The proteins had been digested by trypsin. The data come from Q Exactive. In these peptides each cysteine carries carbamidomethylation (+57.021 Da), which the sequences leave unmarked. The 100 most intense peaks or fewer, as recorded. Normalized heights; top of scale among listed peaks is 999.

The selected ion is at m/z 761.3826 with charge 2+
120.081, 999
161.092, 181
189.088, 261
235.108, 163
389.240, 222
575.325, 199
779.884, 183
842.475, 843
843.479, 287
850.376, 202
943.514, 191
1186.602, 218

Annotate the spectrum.
- 389.240: y3
- 575.325: y4
- 842.475: y7
- 943.514: y8
- 1186.602: y10
- 189.088: b2
- 161.092: a2
- 235.108: internal-SF
- 120.081: immonium F
- 843.479: y7 M+1

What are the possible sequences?
TSFDQTPAVWLEK [99%]